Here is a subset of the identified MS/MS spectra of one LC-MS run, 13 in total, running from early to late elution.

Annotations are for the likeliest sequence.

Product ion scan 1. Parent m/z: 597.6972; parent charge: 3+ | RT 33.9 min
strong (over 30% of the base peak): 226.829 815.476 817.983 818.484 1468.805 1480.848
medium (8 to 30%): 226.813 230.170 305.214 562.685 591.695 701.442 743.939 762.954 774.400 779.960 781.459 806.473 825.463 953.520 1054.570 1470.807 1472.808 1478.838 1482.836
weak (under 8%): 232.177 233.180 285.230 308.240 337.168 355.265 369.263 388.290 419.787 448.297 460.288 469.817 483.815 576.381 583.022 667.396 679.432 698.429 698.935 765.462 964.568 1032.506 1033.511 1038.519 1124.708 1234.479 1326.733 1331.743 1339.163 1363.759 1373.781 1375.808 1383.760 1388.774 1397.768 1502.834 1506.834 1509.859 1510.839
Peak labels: 667.396 [y3], 825.463 [y5], 953.520 [y7], 1054.570 [y8], 369.263 [b1²⁺], 419.787 [b2²⁺], 448.297 [b3²⁺], 483.815 [b4²⁺], 1124.708 [b6], 591.695 [p-H2O³⁺], 305.214 [intact tag]
First choice: [+304.2071]-K[+304.2071]TGAGTK[+304.2071]ES
Conf.: 0.90
Precursor error: -1.2 ppm
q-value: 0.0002
Stretches of unproven order: G5-T6, K7-S9

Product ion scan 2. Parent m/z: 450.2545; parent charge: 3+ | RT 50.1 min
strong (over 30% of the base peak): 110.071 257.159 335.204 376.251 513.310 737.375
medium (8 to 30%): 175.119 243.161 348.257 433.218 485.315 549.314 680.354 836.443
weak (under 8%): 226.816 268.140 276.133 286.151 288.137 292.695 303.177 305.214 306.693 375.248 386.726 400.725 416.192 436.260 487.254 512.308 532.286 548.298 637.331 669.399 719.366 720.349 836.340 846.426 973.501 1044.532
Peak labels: 175.119 [y1], 303.177 [y2], 549.314 [y4], 680.354 [y5], 737.375 [y6], 836.443 [y7], 973.501 [y8], 487.254 [y8²⁺], 376.251 [b1], 513.310 [b2], 257.159 [b2²⁺], 306.693 [b3²⁺], 669.399 [b4], 335.204 [b4²⁺], 400.725 [b5²⁺], 286.151 [y2-NH3], 433.218 [y3-NH3], 532.286 [y4-NH3], 720.349 [y6-NH3], 348.257 [a1], 485.315 [a2], 276.133 [int FQ], 288.137 [int VGM], 110.071 [imm. H], 305.214 [intact tag]
First choice: [+304.2071]-AHVGMVFQR
Conf.: 0.99
Precursor error: +0.8 ppm
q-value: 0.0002
Stretches of unproven order: V6-F7

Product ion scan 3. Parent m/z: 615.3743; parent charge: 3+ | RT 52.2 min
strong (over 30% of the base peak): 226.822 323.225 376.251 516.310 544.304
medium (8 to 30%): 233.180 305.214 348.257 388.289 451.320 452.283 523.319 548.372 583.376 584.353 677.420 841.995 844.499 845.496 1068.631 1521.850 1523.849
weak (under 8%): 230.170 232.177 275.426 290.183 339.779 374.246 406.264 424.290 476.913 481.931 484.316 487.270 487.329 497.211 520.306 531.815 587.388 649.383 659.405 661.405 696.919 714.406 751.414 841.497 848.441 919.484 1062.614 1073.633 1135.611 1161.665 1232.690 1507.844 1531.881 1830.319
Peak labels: 451.320 [y1], 548.372 [y2], 677.420 [y3], 661.405 [y6²⁺], 696.919 [y7²⁺], 452.283 [b1], 523.319 [b2], 584.353 [b5²⁺], 659.405 [y3-H2O], 424.290 [a1], 305.214 [intact tag]
First choice: [+304.2071]-FAPK[+304.2071]DEPK[+304.2071]
Conf.: 0.90
Precursor error: -0.8 ppm
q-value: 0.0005
Stretches of unproven order: P3-D5

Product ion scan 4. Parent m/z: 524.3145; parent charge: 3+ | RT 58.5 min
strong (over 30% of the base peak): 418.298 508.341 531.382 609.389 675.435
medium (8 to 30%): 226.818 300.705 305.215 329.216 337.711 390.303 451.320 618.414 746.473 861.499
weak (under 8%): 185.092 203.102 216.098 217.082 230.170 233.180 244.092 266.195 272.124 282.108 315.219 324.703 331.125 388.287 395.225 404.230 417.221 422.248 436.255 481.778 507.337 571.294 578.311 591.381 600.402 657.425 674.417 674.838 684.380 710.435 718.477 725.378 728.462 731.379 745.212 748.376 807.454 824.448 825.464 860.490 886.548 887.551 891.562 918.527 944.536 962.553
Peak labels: 451.320 [y1], 508.341 [y2], 609.389 [y3], 710.435 [y4], 825.464 [y5], 418.298 [b1], 531.382 [b2], 618.414 [b3], 675.435 [b4], 746.473 [b5], 861.499 [b6], 962.553 [b7], 591.381 [y3-H2O], 807.454 [y5-H2O], 404.230 [y5-H2O²⁺], 600.402 [b3-H2O], 657.425 [b4-H2O], 728.462 [b5-H2O], 944.536 [b7-H2O], 390.303 [a1], 718.477 [a5], 185.092 [int TT-H2O], 203.102 [int TT], 216.098 [int SGA], 217.082 [int DT], 244.092 [int GAD], 331.125 [int SGAD], 305.215 [intact tag]
First choice: [+304.2071]-ILSGADTTGK[+304.2071]
Conf.: 0.99
Precursor error: -0.4 ppm
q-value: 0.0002
Stretches of unproven order: none
Looks chimeric with: [+304.2071]-ASDFVLAM[+15.9949]GQGR, charge 3, m/z 524.61; its peaks: 417.221 [y4], 578.311 [b3], 725.378 [b4], 748.376 [y7], 824.448 [b5]

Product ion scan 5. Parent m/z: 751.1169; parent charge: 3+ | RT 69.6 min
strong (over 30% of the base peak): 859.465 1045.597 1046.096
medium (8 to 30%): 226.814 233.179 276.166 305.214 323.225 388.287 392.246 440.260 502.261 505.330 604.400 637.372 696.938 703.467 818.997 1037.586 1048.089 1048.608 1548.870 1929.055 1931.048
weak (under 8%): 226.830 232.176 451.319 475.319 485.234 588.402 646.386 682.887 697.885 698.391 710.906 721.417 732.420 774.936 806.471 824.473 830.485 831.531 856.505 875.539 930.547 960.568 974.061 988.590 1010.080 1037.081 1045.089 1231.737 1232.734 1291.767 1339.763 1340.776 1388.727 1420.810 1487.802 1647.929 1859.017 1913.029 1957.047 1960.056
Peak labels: 276.166 [y2], 502.261 [y4], 859.465 [y7], 1291.767 [y8], 646.386 [y8²⁺], 1420.810 [y9], 710.906 [y9²⁺], 1548.870 [y10], 774.936 [y10²⁺], 1647.929 [y11], 824.473 [y11²⁺], 930.547 [y13²⁺], 392.246 [b1], 505.330 [b2], 604.400 [b3], 703.467 [b4], 831.531 [b5], 960.568 [b6], 696.938 [b7²⁺], 818.997 [b9²⁺], 875.539 [b10²⁺], 988.590 [b12²⁺], 485.234 [y4-NH3], 806.471 [int EK[+304.2071]PF], 305.214 [intact tag]
First choice: [+304.2071]-SIVVQEK[+304.2071]PFLPETR
Conf.: 0.99
Precursor error: +2.5 ppm
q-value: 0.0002
Stretches of unproven order: P8-F9, P11-E12, T13-R14

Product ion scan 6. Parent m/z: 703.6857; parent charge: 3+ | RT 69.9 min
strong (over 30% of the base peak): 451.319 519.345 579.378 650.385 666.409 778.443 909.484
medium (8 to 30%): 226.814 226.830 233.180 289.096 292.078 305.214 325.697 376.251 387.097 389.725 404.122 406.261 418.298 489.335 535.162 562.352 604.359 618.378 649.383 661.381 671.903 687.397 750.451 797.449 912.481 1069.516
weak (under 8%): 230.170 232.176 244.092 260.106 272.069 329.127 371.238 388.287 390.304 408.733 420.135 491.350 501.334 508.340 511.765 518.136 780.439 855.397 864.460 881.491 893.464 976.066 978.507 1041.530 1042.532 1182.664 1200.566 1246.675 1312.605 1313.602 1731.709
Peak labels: 451.319 [y1], 579.378 [y2], 666.409 [y3], 797.449 [y4], 912.481 [y5], 1200.566 [y7], 406.261 [b1], 519.345 [b2], 650.385 [b3], 778.443 [b4], 909.484 [b5], 1069.516 [b6], 1312.605 [b8], 562.352 [y2-NH3], 649.383 [y3-NH3], 511.765 [y6-H2O²⁺], 1313.602 [y8-H2O], 501.334 [b2-H2O], 491.350 [a2], 750.451 [a4], 881.491 [a5], 244.092 [int QD], 260.106 [int MQ], 289.096 [int C[+57.0215]Q], 292.078 [int MC[+57.0215]], 404.122 [int C[+57.0215]QD], 420.135 [int QMC[+57.0215]], 535.162 [int MC[+57.0215]QD], 305.214 [intact tag]
First choice: [+304.2071]-TLMQMC[+57.0215]QDMSQK[+304.2071]
Conf.: 0.99
Precursor error: -1.5 ppm
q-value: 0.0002
Stretches of unproven order: none

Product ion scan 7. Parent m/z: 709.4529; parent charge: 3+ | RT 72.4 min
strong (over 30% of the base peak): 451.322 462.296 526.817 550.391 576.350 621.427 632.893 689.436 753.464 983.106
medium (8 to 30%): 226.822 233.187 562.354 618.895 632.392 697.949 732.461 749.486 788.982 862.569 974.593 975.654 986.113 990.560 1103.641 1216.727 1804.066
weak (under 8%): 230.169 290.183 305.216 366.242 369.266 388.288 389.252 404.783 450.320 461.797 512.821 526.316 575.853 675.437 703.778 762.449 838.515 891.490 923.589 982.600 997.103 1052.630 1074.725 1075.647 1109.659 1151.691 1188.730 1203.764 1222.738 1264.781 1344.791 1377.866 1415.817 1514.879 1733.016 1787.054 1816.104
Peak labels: 451.322 [y1], 550.391 [y2], 621.427 [y3], 749.486 [y4], 862.569 [y5], 975.654 [y6], 1074.725 [y7], 1203.764 [y8], 369.266 [b1²⁺], 404.783 [b2²⁺], 923.589 [b3], 462.296 [b3²⁺], 1052.630 [b4], 526.817 [b4²⁺], 1151.691 [b5], 576.350 [b5²⁺], 1264.781 [b6], 632.893 [b6²⁺], 1377.866 [b7], 689.436 [b7²⁺], 753.464 [b8²⁺], 788.982 [b9²⁺], 838.515 [b10²⁺], 732.461 [y4-NH3], 703.778 [p-NH3³⁺], 305.216 [intact tag]
First choice: [+304.2071]-K[+304.2071]ADEVLLQAVK[+304.2071]
Conf.: 0.99
Precursor error: +3.6 ppm
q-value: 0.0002
Stretches of unproven order: none

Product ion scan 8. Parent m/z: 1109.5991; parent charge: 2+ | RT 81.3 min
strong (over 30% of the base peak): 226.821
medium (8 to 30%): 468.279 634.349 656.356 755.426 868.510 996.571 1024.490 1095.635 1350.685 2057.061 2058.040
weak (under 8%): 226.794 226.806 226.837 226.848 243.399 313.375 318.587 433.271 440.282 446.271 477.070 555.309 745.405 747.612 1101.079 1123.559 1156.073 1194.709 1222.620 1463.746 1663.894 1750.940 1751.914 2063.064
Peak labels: 446.271 [y4], 634.349 [y6], 1024.490 [y10], 1123.559 [y11], 1222.620 [y12], 1350.685 [y13], 1663.894 [y16], 1750.940 [y17], 468.279 [b1], 555.309 [b2], 656.356 [b3], 755.426 [b4], 868.510 [b5], 996.571 [b6], 1095.635 [b7], 1194.709 [b8], 440.282 [a1], 1101.079 [p-NH3²⁺]
First choice: [+304.2071]-YSTVLQVVSSTDTSVTAR
Conf.: 0.99
Precursor error: +1.0 ppm
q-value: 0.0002
Stretches of unproven order: S9-D12, T13-S14, V15-R18

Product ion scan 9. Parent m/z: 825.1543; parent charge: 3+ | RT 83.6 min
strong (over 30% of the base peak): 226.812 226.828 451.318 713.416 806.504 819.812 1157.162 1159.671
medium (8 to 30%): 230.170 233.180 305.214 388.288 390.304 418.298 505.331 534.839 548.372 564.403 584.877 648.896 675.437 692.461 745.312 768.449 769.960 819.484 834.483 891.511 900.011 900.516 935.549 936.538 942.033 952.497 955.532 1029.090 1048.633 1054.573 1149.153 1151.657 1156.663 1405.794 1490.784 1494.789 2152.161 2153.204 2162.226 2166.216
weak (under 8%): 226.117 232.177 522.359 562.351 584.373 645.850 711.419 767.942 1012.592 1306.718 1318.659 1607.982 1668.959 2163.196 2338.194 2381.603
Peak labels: 451.318 [y1], 564.403 [y2], 692.461 [y3], 806.504 [y4], 935.549 [y5], 1048.633 [y6], 1306.718 [y8], 1405.794 [y9], 418.298 [b1], 505.331 [b2], 534.839 [b4²⁺], 584.373 [b5²⁺], 648.896 [b6²⁺], 713.416 [b7²⁺], 769.960 [b8²⁺], 834.483 [b9²⁺], 891.511 [b10²⁺], 955.532 [b11²⁺], 675.437 [y3-NH3], 1159.671 [y7-H2O], 390.304 [a1], 819.484 [p-NH3³⁺], 305.214 [intact tag], 584.877 [b5²⁺ M+1], 819.812 [p-NH3³⁺ M+1]
First choice: [+304.2071]-LSMK[+304.2071]VEELENQLK[+304.2071]
Conf.: 0.99
Precursor error: -1.3 ppm
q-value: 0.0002
Stretches of unproven order: M3-K4

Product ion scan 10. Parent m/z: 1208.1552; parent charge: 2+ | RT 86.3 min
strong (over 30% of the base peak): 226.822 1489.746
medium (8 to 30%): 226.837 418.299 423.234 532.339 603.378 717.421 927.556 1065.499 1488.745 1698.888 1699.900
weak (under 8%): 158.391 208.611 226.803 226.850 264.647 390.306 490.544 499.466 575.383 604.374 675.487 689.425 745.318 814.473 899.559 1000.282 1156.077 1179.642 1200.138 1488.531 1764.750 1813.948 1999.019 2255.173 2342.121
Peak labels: 423.234 [y3], 1065.499 [y9], 1488.745 [y13], 1698.888 [y15], 418.299 [b1], 532.339 [b2], 603.378 [b3], 717.421 [b4], 814.473 [b5], 927.556 [b6], 390.306 [a1], 575.383 [a3], 689.425 [a4], 899.559 [a6], 1489.746 [y13 M+1], 1699.900 [y15 M+1]
First choice: [+304.2071]-LNANPIPVQVPIGMEDTFR
Conf.: 0.90
Precursor error: +0.2 ppm
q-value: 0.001
Stretches of unproven order: P7-V10, P11-D16, T17-R19

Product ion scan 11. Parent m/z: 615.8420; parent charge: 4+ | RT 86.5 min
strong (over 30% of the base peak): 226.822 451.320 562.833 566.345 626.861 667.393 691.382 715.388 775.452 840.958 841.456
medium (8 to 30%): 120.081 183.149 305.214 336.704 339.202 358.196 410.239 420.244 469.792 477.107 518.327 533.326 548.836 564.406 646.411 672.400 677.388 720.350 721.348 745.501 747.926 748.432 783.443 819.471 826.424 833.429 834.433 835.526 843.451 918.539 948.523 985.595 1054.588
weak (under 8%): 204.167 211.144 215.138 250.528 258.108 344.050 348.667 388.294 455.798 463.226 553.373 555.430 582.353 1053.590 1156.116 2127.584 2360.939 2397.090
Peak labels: 451.320 [y1], 564.406 [y2], 835.526 [y5], 518.327 [b2], 672.400 [b4], 819.471 [b5], 918.539 [b6], 120.081 [imm. F], 305.214 [intact tag]
First choice: [+304.2071]-VNPGFVLGADM[+15.9949]GFAEAIK[+304.2071]
Conf.: 0.90
Precursor error: +0.4 ppm
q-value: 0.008
Stretches of unproven order: V1-N2, P3-G4, L7-F13, A14-A16

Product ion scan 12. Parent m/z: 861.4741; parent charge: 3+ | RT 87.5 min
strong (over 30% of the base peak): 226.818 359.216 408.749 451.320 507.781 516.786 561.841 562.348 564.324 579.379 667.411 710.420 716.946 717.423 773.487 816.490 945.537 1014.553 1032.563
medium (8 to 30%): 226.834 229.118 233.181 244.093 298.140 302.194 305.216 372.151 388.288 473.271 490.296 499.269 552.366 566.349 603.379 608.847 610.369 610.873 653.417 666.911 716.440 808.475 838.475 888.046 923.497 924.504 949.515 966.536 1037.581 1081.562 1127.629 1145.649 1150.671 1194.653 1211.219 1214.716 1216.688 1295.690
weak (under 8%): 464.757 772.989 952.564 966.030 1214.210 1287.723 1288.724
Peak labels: 451.320 [y1], 579.379 [y2], 710.420 [y3], 838.475 [y4], 966.536 [y5], 1081.562 [y6], 1194.653 [y7], 1295.690 [y8], 490.296 [b2], 603.379 [b3], 717.423 [b4], 816.490 [b5], 945.537 [b6], 1032.563 [b7], 1145.649 [b8], 1216.688 [b9], 1287.723 [b10], 562.348 [y2-NH3], 949.515 [y5-NH3], 924.504 [y14-H2O²⁺], 473.271 [b2-NH3], 1014.553 [b7-H2O], 1127.629 [b8-H2O], 229.118 [int VE], 244.093 [int DQ], 372.151 [int DQQ], 305.216 [intact tag], 1288.724 [b10 M+1]
First choice: [+304.2071]-ANINVESLAATLDQQMQK[+304.2071]
Conf.: 0.99
Precursor error: -1.0 ppm
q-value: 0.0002
Stretches of unproven order: A1-N2

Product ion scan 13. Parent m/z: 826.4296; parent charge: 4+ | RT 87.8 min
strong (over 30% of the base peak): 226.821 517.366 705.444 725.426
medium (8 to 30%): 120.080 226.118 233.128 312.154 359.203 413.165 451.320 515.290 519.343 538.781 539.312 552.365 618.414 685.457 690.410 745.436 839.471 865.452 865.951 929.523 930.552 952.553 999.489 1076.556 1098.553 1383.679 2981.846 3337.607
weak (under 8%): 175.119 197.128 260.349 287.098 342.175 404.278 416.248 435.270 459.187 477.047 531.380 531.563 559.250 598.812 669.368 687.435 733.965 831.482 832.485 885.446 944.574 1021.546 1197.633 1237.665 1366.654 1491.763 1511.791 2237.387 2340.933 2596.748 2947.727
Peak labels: 175.119 [y1], 359.203 [y3], 515.290 [y5], 725.426 [y7], 839.471 [y8], 952.553 [y9], 404.278 [b1], 517.366 [b2], 685.457 [b4], 929.523 [b6], 1076.556 [b7], 342.175 [y3-NH3], 312.154 [int PVD], 413.165 [int PAED], 459.187 [int PVDM[+15.9949]]
First choice: [+304.2071]-VLPAEDM[+15.9949]PYLADGTPVDM[+15.9949]VLNPLGVPSR
Conf.: 0.90
Precursor error: -0.2 ppm
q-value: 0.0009
Stretches of unproven order: P3-A4, E5-D6, P8-V19, P22-L23, G24-V25, P26-S27

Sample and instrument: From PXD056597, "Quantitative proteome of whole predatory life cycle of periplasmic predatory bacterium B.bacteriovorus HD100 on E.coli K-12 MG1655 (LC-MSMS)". Sampled organism(s): Bdellovibrio bacteriovorus HD100. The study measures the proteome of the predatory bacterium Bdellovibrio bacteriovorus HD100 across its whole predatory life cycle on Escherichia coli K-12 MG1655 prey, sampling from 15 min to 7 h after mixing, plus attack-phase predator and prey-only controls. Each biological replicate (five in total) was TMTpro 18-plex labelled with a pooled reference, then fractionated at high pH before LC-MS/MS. Protease for the digest: trypsin. Instrument | Orbitrap Fusion Lumos.